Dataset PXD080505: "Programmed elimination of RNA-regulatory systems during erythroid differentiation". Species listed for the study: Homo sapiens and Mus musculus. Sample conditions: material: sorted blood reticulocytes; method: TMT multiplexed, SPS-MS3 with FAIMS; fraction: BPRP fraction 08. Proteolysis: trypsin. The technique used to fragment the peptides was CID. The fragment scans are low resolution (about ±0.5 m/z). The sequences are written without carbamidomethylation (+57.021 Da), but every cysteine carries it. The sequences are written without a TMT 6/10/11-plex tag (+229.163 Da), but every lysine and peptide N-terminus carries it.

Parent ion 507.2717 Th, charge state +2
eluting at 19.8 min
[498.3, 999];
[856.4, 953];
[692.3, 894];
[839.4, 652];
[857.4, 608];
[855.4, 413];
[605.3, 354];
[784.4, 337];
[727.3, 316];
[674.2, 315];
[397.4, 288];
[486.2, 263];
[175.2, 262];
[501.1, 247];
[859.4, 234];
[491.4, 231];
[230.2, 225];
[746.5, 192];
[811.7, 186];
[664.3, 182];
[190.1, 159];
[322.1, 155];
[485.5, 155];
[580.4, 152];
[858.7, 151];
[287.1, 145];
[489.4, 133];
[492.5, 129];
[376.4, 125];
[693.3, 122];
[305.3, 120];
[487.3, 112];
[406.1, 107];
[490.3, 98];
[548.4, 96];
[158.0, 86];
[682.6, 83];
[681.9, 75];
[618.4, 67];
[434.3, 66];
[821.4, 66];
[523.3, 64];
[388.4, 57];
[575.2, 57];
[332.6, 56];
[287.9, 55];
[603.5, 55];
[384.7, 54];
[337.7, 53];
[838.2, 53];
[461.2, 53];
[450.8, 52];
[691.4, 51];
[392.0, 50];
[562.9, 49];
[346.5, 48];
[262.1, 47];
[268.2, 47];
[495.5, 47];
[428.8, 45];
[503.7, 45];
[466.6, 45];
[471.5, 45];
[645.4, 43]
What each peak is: [(175.2, "y1"), (287.1, "b1"), (322.1, "y2"), (406.1, "a2"), (434.3, "b2"), (491.4, "b3"), (498.3, "prec-H2O 2+"), (523.3, "y5"), (548.4, "b4"), (580.4, "y6"), (605.3, "b5"), (692.3, "b6"), (693.3, "b6 13C"), (727.3, "y7"), (821.4, "b7-H2O"), (839.4, "b7")]
Possible peptides: {"GFGGGSFR": "very high"}
Calculated monoisotopic mass: 1012.5293 Da; Error: -0.5 ppm; Protein: Keratin, type I cytoskeletal 10 (KRT10, P13645); Protein's organism: Homo sapiens; Observed mass: 1012.529 Da; Termini: one end was not made by the enzyme; Order taken from the database: none